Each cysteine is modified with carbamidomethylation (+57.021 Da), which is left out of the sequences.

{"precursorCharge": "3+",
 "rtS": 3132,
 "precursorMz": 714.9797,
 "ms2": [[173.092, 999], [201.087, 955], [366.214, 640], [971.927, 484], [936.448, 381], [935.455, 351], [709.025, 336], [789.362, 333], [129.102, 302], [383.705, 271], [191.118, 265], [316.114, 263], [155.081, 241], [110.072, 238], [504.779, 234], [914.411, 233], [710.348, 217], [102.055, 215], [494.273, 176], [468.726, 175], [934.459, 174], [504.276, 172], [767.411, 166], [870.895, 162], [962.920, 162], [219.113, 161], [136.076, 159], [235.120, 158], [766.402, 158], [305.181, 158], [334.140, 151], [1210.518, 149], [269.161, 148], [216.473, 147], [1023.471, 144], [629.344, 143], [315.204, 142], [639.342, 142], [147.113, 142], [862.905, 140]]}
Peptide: AEDSYTSQHTSPESEGAPHL
Estimated confidence: 0.99
Chemical formula: C89H131N25O37 | Bonds covered: 10 of 19 | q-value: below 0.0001 | Protein: Epidermal growth factor receptor kinase substrate 8-like protein 2 (Eps8l2, Q99K30) | Species: Mus musculus
Fragment assignments:
102.055 imm E
110.072 imm H
136.076 imm Y
173.092 a(2)
201.087 b(2)
235.120 internal PH
269.161 y(2)
316.114 b(3)
366.214 y(3)
468.726 y(9)^2
494.273 y(5)
710.348 y(7)
789.362 y(15)^2
870.895 y(16)^2
914.411 y(17)^2
936.448 y(9)
962.920 y(18)-H2O^2
971.927 y(18)^2
1023.471 y(10)

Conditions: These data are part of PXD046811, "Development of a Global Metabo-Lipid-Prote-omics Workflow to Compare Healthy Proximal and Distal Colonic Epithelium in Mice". The sample under study is from Mus musculus. The proteins were cleaved with trypsin. Instrument = Q Exactive HF-X; fragmentation = HCD.